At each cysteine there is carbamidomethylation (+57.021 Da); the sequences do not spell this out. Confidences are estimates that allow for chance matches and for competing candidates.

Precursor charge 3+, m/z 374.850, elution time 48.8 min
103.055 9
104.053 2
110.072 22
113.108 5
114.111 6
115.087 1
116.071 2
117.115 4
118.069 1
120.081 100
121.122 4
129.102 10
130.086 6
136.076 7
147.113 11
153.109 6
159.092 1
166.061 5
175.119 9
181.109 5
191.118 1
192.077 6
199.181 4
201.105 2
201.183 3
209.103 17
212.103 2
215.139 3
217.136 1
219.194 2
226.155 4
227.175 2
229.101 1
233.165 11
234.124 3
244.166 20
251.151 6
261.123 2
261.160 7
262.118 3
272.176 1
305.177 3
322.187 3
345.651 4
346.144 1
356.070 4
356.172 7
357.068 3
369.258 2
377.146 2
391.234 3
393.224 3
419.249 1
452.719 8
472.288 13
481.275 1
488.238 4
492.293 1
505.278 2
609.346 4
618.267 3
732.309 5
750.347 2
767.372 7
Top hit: FAHFDNFPK
Probability: 0.99
Modifications: none
Formula: C55H71N13O13
Calculated monoisotopic mass: 1121.5294 Da
Intensity explained: 60%
From protein: Arf-GAP domain and FG repeat-containing protein 1 (AGFG1, P52594)
Protein positions: 282-290
Species: Homo sapiens
Residues the ladder does not order: F4-D5
Ion assignments:
103.055 9 n/a
104.053 2 n/a
110.072 22 Imm-H
113.108 5 n/a
114.111 6 n/a
115.087 1 n/a
116.071 2 n/a
117.115 4 n/a
118.069 1 n/a
120.081 100 Imm-F
121.122 4 n/a
129.102 10 y1-H2O
130.086 6 y1-NH3
136.076 7 n/a
147.113 11 y1
153.109 6 n/a
159.092 1 n/a
166.061 5 n/a
175.119 9 n/a
181.109 5 internal AH-CO
191.118 1 a2
192.077 6 n/a
199.181 4 n/a
201.105 2 n/a
201.183 3 n/a
209.103 17 internal AH
212.103 2 n/a
215.139 3 n/a
217.136 1 n/a
219.194 2 n/a
226.155 4 y2-H2O
227.175 2 n/a
229.101 1 n/a
233.165 11 n/a
234.124 3 internal NF-CO
244.166 20 y2
251.151 6 n/a
261.123 2 n/a
261.160 7 n/a
262.118 3 internal NF
272.176 1 n/a
305.177 3 n/a
322.187 3 n/a
345.651 4 n/a
346.144 1 n/a
356.070 4 n/a
356.172 7 b3
357.068 3 n/a
369.258 2 n/a
377.146 2 internal FDN
391.234 3 y3
393.224 3 n/a
419.249 1 n/a
452.719 8 y7++
472.288 13 n/a
481.275 1 n/a
488.238 4 y8++
492.293 1 n/a
505.278 2 y4
609.346 4 n/a
618.267 3 b5
732.309 5 b6
750.347 2 y6-NH3
767.372 7 y6

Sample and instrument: Sample: Homo sapiens. The sample: material: kidney tissue; method: LC-MS/MS, Q Exactive HF. Fragment ions were generated by HCD.